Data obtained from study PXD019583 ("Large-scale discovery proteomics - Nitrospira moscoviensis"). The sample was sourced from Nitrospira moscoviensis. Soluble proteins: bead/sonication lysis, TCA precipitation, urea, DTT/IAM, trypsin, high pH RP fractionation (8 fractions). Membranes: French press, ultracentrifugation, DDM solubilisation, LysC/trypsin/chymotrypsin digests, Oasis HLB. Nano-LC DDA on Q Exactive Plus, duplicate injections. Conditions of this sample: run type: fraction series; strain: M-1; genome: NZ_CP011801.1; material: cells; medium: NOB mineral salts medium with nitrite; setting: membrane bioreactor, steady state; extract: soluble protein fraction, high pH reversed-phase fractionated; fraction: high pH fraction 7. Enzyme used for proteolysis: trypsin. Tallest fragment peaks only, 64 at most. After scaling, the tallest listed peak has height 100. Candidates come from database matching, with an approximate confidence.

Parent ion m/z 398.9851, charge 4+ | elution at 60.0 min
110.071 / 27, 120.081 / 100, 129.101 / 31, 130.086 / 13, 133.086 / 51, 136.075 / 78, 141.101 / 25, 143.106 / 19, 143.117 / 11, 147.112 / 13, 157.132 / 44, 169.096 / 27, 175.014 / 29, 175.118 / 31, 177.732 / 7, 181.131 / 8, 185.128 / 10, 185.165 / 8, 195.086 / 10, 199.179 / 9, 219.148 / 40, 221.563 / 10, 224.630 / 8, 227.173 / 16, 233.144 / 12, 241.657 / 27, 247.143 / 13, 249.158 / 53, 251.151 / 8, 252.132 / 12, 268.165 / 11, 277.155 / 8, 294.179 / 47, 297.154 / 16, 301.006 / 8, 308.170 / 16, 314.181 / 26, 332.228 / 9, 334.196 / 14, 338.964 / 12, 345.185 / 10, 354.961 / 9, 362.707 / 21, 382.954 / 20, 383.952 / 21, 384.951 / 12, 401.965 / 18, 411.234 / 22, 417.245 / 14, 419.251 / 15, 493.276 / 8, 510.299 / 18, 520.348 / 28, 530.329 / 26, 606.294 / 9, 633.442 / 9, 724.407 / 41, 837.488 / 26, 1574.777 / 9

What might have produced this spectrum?
KGQPVFVLGHLLER (confidence 99%)

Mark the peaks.
175.118 y1, 417.245 y3, 530.329 y4, 334.196 y5++, 724.407 y6, 362.707 y6++, 837.488 y7, 419.251 y7++, 314.181 b3, 411.234 b4, 510.299 b5, 169.096 b2-NH3, 297.154 b3-NH3, 493.276 b5-NH3, 247.143 b5-NH3++, 308.170 internal LGH, 110.071 imm(H), 120.081 imm(F)

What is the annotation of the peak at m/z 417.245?
What appears at m/z 417.245 is y3, namely the last 3 residues (LER), charge 1+.